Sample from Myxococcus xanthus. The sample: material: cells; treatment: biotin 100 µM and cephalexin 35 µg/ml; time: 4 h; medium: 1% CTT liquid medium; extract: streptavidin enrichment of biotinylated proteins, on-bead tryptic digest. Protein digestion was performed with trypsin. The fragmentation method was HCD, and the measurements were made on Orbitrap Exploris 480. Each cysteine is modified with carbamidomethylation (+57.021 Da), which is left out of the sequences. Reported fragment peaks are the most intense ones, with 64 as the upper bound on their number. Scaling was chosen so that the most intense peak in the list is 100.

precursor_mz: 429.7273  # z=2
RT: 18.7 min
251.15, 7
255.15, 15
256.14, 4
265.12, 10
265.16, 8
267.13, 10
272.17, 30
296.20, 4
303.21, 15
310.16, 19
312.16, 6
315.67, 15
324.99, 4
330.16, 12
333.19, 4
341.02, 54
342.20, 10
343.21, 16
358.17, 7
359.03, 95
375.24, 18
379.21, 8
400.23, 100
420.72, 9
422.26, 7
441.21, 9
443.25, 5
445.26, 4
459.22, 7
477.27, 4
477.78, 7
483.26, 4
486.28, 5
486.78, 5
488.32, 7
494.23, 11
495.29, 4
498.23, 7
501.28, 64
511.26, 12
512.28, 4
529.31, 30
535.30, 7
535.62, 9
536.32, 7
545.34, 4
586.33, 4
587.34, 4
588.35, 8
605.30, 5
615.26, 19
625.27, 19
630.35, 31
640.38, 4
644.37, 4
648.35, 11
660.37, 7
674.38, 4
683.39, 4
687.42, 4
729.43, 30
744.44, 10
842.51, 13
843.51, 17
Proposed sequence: [Gln->pyro-Glu]-QVFTGAPR
Probability: 99%
Elemental formula: C39H59N11O11
Calculated monoisotopic mass: 857.4396 Da
Error: +0.6 ppm
Bonds covered: 5 of 7
Precursor neutral mass: 857.440 Da
Order not shown by the fragments: Q1-V2, P7-R8
Annotation: 251.15 (y5^2+), 255.15 (y2-NH3), 272.17 (y2), 315.67 (y6-H2O^2+), 343.21 (y3), 358.17 (b3), 400.23 (y4), 420.72 (prec-H2O^2+), 441.21 (b4-H2O), 459.22 (b4), 483.26 (y5-H2O), 498.23 (b5-H2O), 501.28 (y5), 648.35 (y6)
Probably mixed in: LTVEIVTPEKR (3+), giving 303.21 (y2), 443.25 (b4), 529.31 (y4), 630.35 (y5), 729.43 (y6), 842.51 (y7)